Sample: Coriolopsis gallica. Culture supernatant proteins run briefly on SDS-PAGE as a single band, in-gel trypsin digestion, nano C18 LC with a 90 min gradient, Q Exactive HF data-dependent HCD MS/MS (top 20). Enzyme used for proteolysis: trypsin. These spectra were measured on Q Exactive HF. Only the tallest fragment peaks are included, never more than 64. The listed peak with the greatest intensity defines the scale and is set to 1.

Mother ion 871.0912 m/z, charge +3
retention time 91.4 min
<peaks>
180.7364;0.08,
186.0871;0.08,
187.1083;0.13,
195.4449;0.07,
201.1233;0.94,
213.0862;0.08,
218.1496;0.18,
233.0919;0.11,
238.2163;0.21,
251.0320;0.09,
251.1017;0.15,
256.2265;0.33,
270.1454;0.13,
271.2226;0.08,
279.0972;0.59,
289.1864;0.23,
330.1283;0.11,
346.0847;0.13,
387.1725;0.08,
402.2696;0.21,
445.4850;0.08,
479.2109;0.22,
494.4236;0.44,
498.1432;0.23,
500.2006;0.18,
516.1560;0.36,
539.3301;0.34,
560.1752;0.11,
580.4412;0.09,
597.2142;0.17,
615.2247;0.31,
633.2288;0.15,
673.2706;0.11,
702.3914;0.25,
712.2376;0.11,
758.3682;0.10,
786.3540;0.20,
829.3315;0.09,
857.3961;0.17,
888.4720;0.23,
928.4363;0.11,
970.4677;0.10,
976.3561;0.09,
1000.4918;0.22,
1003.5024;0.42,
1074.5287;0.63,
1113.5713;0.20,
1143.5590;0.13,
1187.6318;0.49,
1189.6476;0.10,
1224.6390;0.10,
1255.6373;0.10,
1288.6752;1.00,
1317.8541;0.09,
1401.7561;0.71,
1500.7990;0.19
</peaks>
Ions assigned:
201.1233	b2
218.1496	y2
251.1017	internal YD-CO
279.0972	internal YD
289.1864	y3
330.1283	internal DVD
346.0847	internal DDD
402.2696	y4
479.2109	b4
539.3301	y5
702.3914	y6
888.4720	y7
1003.5024	y8
1074.5287	y9
1187.6318	y10
1288.6752	y11
1401.7561	y12
1500.7990	y13
Call: SLYDVDDDSTVITLADWYHLAAK
Estimated probability: 99%
Formula: C118H175N27O40; Precursor mass error: +1.1 ppm